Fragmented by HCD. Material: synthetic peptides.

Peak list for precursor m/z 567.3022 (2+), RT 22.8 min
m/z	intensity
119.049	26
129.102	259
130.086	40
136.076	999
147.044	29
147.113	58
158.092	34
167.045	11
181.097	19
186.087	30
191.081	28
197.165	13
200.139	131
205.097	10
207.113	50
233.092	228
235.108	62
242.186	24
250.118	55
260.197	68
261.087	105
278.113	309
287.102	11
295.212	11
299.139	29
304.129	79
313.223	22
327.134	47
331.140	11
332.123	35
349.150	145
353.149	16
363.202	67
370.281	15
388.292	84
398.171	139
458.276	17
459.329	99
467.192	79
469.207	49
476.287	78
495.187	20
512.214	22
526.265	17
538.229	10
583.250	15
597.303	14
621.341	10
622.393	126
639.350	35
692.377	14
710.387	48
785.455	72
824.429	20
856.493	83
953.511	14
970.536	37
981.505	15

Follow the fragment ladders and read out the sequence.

Precursor (2+) at m/z 567.3022: neutral mass 1132.590 Da.

Take water plus a proton (19.018) as the start and read the y series from the C-terminus:
y1 147.113: +128.095 = K
y2 260.197: +113.084 = L/I
y3 388.292: +128.095 = K
y4 459.329: +71.037 = A
y5 622.393: +163.064 = Y
y6 785.455: +163.062 = Y
y7 856.493: +71.038 = A
y8 970.536: +114.043 = N
End of the y ladder to MH+: 163.06 = Y

Reading from the N-terminal end, the b series starts at a proton (1.007):
b2 278.113: +277.106 = a gap (could be N + Y, in either order)
b3 349.150: +71.037 = A
b4 512.214: +163.064 = Y

Answer: the peptide is YNAYYAKIK, with calculated mass 1132.592 Da. Telling L from I takes more than these masses.

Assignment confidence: 99%
Identified fragments: 129.102 (y1-H2O), 130.086 (y1-NH3), 136.076 (immonium Y), 147.113 (y1), 158.092 (internal NA-CO), 186.087 (internal NA), 200.139 (internal AK), 207.113 (internal AY-CO), 235.108 (internal AY), 242.186 (y2-H2O), 250.118 (a2), 260.197 (y2), 261.087 (b2-NH3), 278.113 (b2), 299.139 (internal YY-CO), 313.223 (internal AKI), 327.134 (internal YY), 331.140 (b3-H2O), 332.123 (b3-NH3), 349.150 (b3), 363.202 (internal YAK), 370.281 (y3-H2O), 388.292 (y3), 398.171 (internal AYY), 459.329 (y4), 469.207 (internal AYYA), 476.287 (internal YAKI), 495.187 (b4-NH3), 512.214 (b4), 526.265 (internal YYAK), 622.393 (y5), 785.455 (y6), 856.493 (y7), 953.511 (y8-NH3), 970.536 (y8)